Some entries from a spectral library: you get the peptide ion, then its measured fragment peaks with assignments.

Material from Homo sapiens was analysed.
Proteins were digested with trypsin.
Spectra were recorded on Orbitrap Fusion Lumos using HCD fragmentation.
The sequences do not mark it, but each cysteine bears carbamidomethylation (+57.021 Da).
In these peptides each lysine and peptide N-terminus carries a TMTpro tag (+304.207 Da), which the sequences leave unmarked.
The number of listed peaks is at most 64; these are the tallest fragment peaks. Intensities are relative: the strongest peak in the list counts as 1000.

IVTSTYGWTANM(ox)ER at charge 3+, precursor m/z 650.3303
<peaks>
136.076=1000 [Y immonium]
149.487=76
149.497=90
149.507=115
149.512=142
149.517=181
149.522=269
149.527=190
149.532=474
149.538=695
149.543=415
149.548=208
149.553=278
149.558=166
149.563=153
149.568=106
149.578=91
149.588=82
159.092=782 [W immonium]
175.119=150 [y1]
178.403=108
178.410=217
212.103=94
216.113=97 [int GW-CO]
237.123=135
244.108=84 [int GW]
335.216=136
385.741=113
390.304=107 [a1]
394.746=88
407.741=165
418.299=619 [b1]
453.274=70
501.241=169 [y4-CH4SO]
504.310=253
508.342=161
517.367=746 [b2]
565.240=236 [y4]
572.278=351 [y5-CH4SO]
600.404=110 [b3-H2O]
609.389=170
618.414=378 [b3]
636.276=428 [y5]
673.326=637 [y6-CH4SO]
687.436=326 [b4-H2O]
705.446=284 [b4]
715.406=349
737.324=582 [y6]
762.467=73
778.499=79 [a5]
788.483=597 [b5-H2O]
806.494=443 [b5]
814.474=175
859.405=271 [y7-CH4SO]
873.499=69
913.542=86
916.426=729 [y8-CH4SO]
923.403=195 [y7]
951.546=97 [b6-H2O]
969.557=83 [b6]
980.424=401 [y8]
1026.578=451 [b7]
1079.488=182 [y9-CH4SO]
1143.486=78 [y9]
</peaks>
Match confidence: high, 99%

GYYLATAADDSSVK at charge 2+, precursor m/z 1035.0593
<peaks>
115.061=12
178.407=1000
178.413=16
199.785=13
230.170=62
233.180=19
305.214=36 [tag ion]
341.175=21
362.161=15
362.236=44 [b1]
363.158=22
451.320=147 [y1]
475.245=11
497.304=28 [a2]
525.300=78 [b2]
550.390=38 [y2]
637.420=34 [y3]
660.367=27 [a3]
688.363=93 [b3]
697.311=15
724.453=68 [y4]
773.454=19 [a4]
774.455=19
782.389=14
801.448=98 [b4]
839.480=54 [y5]
842.447=12
872.484=79 [b5]
929.053=16
954.509=25 [y6]
955.515=35 [b6-H2O]
973.531=46 [b6]
1025.546=39 [y7]
1026.551=97 [precursor-NH3²⁺]
1044.570=36 [b7]
1048.564=12
1096.580=24 [y8]
1097.585=34
1105.579=11
1116.605=19
1197.630=36 [y9]
1198.632=58
1230.632=24 [b9]
1231.639=47
1268.668=42 [y10]
1269.670=54 [y10 M+1]
1282.637=12
1345.663=25 [b10]
1346.664=63
1382.758=23
1400.622=18
1433.694=24
1502.723=15
1520.734=24
1601.779=11
1619.802=23
1620.834=17
1820.839=28
1840.951=11
1908.968=18
1909.978=30
1911.975=19
1912.983=25
1914.990=35
</peaks>
Match confidence: high, 99%